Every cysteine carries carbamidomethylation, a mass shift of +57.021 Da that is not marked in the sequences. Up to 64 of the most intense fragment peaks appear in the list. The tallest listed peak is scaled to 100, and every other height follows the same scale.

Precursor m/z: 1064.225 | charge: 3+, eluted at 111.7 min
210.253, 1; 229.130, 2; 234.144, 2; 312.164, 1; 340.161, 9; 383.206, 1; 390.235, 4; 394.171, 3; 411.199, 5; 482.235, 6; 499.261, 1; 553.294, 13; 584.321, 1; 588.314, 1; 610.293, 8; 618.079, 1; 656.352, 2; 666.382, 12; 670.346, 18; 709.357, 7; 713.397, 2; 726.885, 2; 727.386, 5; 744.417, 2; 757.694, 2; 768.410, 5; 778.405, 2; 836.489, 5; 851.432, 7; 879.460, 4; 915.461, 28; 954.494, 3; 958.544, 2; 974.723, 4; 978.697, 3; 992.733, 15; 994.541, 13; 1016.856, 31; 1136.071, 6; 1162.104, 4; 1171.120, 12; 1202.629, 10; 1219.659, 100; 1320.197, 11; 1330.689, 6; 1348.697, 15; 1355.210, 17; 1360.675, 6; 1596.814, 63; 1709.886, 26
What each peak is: y2+ (234.14), int. PGGQ (340.16), y4+ (390.24), int. PGGQA (411.20), b6+ (482.24), int. HITF (499.26), y5+ (553.29), y6+ (666.38), y8+ (836.49), b10+ (851.43), y17-NH3++ (915.46), y10+ (994.54), y30+++ (1016.86), y22-NH3++ (1162.10), y12-NH3+ (1202.63), y12+ (1219.66), y13-H2O+ (1330.69), y13+ (1348.70), y26++ (1355.21), y15+ (1596.81), y16+ (1709.89)
Proposed sequence: AAPGGQAAQVGLVSHHITFEPQGTGILYGVSK (90%)
Chemical formula: C143H224N40O43
Cleavages seen: 13 of 31
Protein's organism: Chlamydomonas reinhardtii
Neutral mass: 3189.653 Da
Order not fixed by the main ion series: P3-Q6, A7-V10, G11-H16, T18-F19, P21-Q22, G23-T24, G25-I26, G29-V30, S31-K32

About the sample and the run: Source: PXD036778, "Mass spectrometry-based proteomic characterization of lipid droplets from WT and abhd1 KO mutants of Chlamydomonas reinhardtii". Taxonomy: Chlamydomonas reinhardtii. Experimental condition: material: isolated lipid droplets; treatment: nitrogen starvation; genotype: wild type. Proteins were subjected to digestion with trypsin. For these measurements the instrument was Q Exactive HF.